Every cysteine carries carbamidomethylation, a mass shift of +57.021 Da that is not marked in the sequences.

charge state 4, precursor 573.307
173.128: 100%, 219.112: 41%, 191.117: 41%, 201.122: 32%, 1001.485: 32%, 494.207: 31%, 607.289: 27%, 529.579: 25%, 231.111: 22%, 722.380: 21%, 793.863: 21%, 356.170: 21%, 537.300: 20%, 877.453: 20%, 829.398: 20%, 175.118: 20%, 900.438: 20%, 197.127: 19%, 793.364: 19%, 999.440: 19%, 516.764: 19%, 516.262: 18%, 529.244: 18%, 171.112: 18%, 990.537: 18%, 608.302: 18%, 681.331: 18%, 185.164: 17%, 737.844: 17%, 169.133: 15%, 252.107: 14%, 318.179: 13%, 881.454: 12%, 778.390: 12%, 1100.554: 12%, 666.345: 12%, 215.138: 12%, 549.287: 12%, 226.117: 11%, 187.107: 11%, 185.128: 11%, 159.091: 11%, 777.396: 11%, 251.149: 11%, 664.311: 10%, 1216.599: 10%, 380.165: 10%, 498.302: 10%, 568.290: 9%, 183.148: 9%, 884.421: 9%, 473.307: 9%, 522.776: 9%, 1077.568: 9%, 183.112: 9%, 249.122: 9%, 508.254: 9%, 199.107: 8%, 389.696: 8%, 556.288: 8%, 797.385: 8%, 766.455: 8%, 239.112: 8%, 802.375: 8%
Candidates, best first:
- SLAFHPVEPVLVTASEDHTLK (good)
Modifications: none
Elemental formula: C104H164N26O32
Intensity explained: 26%
Organism: Sparus aurata
Measured neutral mass: 2289.199 Da
Annotation: a2 173.13 | b2 201.12 | y9 1001.49 | internal AFH 356.17 | y7 829.40 | y8 900.44 | b8 881.45 | y10 1100.55 | y4 498.30 | b10 1077.57 | b2-H2O 183.11 | b5 556.29

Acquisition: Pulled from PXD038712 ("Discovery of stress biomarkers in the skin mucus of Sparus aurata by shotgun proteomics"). This one is from Sparus aurata. Skin mucus diluted, solubilised with DTT/EDTA buffer, cleaned up with a 2D clean-up kit, SP3 preparation, trypsin/LysC digestion; nanoLC C18 (50 cm) on Q Exactive, positive DDA top-10 HCD. Recorded for this sample: material: skin mucus; treatment: hypoxia. Protein cleavage by trypsin. Data acquired on Q Exactive.